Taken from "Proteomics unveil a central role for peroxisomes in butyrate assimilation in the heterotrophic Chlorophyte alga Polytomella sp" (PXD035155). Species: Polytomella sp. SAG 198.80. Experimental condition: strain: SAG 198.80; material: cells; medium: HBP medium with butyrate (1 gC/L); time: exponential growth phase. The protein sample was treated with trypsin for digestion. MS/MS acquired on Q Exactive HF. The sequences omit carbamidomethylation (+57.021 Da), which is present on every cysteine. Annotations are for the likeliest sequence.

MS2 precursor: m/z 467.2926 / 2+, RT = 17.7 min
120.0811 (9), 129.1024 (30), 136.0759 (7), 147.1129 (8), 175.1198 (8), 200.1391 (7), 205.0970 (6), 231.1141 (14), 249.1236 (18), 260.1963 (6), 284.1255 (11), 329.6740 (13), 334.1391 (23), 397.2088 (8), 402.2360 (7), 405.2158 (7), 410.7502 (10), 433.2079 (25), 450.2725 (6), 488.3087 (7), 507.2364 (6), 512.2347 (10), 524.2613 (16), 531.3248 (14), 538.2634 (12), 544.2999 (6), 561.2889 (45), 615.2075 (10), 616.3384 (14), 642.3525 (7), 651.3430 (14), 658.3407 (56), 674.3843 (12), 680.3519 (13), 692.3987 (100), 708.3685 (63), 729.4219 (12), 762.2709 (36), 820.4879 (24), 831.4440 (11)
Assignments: y1 +K (147.1129), y2 +I (260.1963), y4 +EV (488.3087), y6 +GF (692.3987), y7 +K (820.4879), y7^2 (410.7502), b6 (674.3843), y1-H2O (129.1024), y7-NH3^2 (402.2360), internal GFE (334.1391), internal GFEV (433.2079), Imm-F (120.0811)
Putative peptide: LKGFEVIK (0.99)
PTMs: none
Mass error: +1.2 ppm
Intensity explained: 37%
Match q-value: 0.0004
Source protein: Long-chain-fatty-acid--CoA ligase (PPAR00522_LOCUS1212, A0A7S0UJY6)
Neutral mass: 932.571 Da
Residues whose order the peaks leave open: G3-F4, E5-V6